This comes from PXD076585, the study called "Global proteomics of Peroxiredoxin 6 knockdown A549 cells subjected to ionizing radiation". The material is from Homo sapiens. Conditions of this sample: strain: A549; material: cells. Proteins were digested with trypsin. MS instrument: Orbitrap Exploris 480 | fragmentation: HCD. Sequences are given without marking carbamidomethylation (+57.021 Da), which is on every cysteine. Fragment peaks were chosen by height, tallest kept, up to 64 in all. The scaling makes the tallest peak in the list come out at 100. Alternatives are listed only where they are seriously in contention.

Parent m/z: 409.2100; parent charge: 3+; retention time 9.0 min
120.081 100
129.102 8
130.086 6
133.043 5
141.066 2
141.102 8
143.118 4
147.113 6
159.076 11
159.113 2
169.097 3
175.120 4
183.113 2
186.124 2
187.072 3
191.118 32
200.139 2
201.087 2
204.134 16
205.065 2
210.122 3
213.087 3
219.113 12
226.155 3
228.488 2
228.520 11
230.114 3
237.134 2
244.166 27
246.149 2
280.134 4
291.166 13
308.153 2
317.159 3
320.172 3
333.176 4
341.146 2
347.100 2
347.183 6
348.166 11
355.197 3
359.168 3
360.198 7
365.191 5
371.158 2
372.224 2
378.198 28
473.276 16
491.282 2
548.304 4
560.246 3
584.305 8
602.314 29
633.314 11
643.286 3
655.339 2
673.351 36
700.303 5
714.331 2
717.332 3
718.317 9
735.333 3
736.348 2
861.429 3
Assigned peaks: none
Match: unassigned
Measured neutral mass: 1224.608 Da